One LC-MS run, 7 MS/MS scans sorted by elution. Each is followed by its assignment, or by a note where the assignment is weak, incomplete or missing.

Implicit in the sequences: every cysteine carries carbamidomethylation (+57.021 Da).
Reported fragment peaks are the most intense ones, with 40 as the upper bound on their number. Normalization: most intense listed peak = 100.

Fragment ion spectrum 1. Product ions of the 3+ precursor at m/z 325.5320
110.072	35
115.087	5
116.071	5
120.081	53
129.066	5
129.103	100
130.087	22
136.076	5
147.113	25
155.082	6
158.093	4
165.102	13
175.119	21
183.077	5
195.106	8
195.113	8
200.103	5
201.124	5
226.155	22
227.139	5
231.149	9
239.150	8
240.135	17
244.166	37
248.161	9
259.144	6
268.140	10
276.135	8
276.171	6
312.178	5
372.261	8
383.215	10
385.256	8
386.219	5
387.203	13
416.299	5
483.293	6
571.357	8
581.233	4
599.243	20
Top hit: KFQAQKPK
Chance of being right: 99%
Mods: none | Precursor neutral mass: 973.574 Da
Annotated peaks: {"147.113": "y1", "244.166": "y2", "372.261": "y3", "571.357": "y5", "276.171": "b2", "129.103": "y1-18", "130.087": "y1-17", "226.155": "y2-18", "227.139": "y2-17", "483.293": "y4-17", "259.144": "b2-17", "386.219": "b3-18", "387.203": "b3-17", "120.081": "immonium F"}

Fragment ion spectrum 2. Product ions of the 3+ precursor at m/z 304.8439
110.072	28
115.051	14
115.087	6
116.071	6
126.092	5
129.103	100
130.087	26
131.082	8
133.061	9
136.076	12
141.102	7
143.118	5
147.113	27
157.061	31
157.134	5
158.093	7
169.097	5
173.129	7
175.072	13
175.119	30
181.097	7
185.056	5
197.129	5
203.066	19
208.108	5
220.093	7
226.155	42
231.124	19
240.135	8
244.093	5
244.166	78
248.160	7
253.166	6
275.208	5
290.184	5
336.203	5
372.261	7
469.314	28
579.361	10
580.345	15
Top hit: ENSLPKPK
Chance of being right: 85%
Mods: none | Precursor neutral mass: 911.510 Da
Annotated peaks: {"147.113": "y1", "244.166": "y2", "372.261": "y3", "469.314": "y4", "244.093": "b2", "129.103": "y1-18", "130.087": "y1-17", "226.155": "y2-18"}

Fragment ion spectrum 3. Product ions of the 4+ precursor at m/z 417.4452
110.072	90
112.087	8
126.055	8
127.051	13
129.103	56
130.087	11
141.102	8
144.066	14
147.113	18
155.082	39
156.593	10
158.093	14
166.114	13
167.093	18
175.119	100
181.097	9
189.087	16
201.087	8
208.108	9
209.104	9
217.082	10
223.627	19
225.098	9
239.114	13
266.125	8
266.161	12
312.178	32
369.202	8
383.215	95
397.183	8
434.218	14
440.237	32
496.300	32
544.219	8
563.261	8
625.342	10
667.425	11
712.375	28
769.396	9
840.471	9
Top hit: QPLSHQDDQGDDRR
Chance of being right: 60%
Precursor neutral mass: 1665.752 Da
Annotated peaks: {"175.119": "y1", "166.114": "y2^2", "223.627": "y3^2", "158.093": "y1-17", "544.219": "y9-17^2", "208.108": "b2-18", "110.072": "immonium H", "112.087": "immonium R-17"}

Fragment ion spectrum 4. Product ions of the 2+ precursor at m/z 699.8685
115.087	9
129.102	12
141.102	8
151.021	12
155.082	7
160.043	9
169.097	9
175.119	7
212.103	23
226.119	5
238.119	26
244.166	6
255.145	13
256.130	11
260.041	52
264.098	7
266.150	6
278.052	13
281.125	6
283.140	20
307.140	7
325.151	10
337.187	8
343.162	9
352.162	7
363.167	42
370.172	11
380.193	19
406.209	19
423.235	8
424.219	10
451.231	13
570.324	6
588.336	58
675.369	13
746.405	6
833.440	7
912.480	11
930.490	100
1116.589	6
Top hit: GGPASVPSASPGTSVK
Chance of being right: 99%
Mods: none | Precursor neutral mass: 1397.722 Da
Annotated peaks: {"588.336": "y6", "675.369": "y7", "746.405": "y8", "833.440": "y9", "930.490": "y10", "1116.589": "y12", "212.103": "b3", "283.140": "b4", "370.172": "b5", "129.102": "y1-18", "570.324": "y6-18", "912.480": "y10-18", "352.162": "b5-18", "451.231": "b6-18", "255.145": "a4", "141.102": "internal PA-28", "155.082": "internal GP", "169.097": "internal PA", "226.119": "internal GPA", "238.119": "internal PAS-18", "256.130": "internal PAS", "343.162": "internal PSAS"}

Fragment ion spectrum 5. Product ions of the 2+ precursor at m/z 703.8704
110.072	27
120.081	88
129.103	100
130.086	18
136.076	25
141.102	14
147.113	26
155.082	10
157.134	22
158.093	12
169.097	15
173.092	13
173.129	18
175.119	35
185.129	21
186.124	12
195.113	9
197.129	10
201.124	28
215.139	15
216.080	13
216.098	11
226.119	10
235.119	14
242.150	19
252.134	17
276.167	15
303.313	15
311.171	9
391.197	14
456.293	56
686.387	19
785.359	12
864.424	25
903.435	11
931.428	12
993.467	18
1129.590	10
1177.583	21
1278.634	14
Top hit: KTALENMLTETR
Chance of being right: 99%
Mods: none | Precursor neutral mass: 1405.726 Da
Annotated peaks: {"175.119": "y1", "276.167": "y2", "864.424": "y7", "993.467": "y8", "1177.583": "y10", "1278.634": "y11", "158.093": "y1-17"}

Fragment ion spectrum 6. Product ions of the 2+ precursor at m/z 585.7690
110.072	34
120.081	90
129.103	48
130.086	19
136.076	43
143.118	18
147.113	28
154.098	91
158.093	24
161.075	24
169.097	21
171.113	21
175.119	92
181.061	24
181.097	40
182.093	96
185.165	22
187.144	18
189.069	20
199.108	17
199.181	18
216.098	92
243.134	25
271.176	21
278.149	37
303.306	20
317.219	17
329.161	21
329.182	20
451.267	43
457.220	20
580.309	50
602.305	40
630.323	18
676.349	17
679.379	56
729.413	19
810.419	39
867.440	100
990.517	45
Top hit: DGMGMVEYLR
Chance of being right: 99%
Mods: none | Precursor neutral mass: 1169.523 Da
Annotated peaks: {"175.119": "y1", "451.267": "y3", "580.309": "y4", "679.379": "y5", "810.419": "y6", "867.440": "y7", "158.093": "y1-17", "271.176": "y2-17", "136.076": "immonium Y"}

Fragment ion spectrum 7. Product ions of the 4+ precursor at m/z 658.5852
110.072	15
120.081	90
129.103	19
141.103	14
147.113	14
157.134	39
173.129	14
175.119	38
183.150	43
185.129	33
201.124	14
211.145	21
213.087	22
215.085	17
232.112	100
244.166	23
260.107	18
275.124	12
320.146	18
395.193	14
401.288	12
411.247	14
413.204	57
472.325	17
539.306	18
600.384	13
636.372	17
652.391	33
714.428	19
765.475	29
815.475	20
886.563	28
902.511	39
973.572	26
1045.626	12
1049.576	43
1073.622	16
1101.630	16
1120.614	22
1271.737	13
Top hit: CVPLSDPDSNFQGLQAHLLQHVR
Chance of being right: 90%
Mods: only the fixed ones | Precursor neutral mass: 2630.312 Da
Annotated peaks: {"175.119": "y1", "411.247": "y3", "539.306": "y4", "652.391": "y5", "765.475": "y6", "973.572": "y8", "1101.630": "y9", "1271.737": "y11", "636.372": "y11^2", "260.107": "b2", "232.112": "a2", "173.129": "internal LS-28", "183.150": "internal PL-28", "201.124": "internal LS", "211.145": "internal PL", "213.087": "internal DP", "413.204": "internal PLSD", "110.072": "immonium H", "120.081": "immonium F"}
Probably co-isolated: ALVTLGNNAAFSTNQAIIR (3+), giving b2 185.129, y3 401.288, y4 472.325, y5 600.384, y6 714.428, y7 815.475, y8 902.511, y9 1049.576, y10 1120.614

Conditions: Organism: Mus musculus. Conditions of this sample: strain: C57BL/6J; material: isolated lung alveolar type 2 cells; genotype: wild type (WT/CreERT). Proteins were proteolysed with trypsin. Instrument and fragmentation method: Q Exactive HF, HCD.